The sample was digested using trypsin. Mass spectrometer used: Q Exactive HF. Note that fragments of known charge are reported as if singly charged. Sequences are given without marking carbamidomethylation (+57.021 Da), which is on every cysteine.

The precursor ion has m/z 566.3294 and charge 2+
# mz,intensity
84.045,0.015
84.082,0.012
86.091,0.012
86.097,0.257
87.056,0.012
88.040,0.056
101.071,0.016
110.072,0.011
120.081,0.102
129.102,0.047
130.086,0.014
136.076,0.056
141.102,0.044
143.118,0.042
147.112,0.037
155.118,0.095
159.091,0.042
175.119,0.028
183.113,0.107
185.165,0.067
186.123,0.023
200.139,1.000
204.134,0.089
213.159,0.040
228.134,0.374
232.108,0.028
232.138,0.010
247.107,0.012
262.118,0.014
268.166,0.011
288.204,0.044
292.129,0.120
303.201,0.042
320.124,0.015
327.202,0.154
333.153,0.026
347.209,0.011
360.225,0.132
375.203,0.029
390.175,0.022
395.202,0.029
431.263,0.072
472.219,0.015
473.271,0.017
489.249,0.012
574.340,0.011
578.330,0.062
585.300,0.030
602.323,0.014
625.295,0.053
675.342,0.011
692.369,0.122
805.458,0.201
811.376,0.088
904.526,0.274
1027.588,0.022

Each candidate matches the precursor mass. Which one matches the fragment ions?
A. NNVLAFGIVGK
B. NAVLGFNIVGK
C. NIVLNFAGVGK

(C)
Match counts for b and y ions: 3 for A, 4 for B and 11 for C.

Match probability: 0.99
Fragment assignments: 84.08 [Imm-K-NH3], 86.10 [Imm-L/I], 87.06 [a1], 120.08 [Imm-F], 129.10 [y1-H2O], 130.09 [y1-NH3], 147.11 [y1], 185.17 [internal-IV-CO], 186.12 [y2-H2O], 200.14 [a2], 204.13 [y2], 213.16 [internal-IV], 228.13 [b2], 262.12 [internal-NF], 303.20 [y3], 327.20 [b3], 333.15 [internal-NFA], 360.23 [y4], 375.20 [internal-LNF], 390.18 [internal-NFAG], 431.26 [y5], 578.33 [y6], 675.34 [y7-NH3], 692.37 [y7], 805.46 [y8], 904.53 [y9]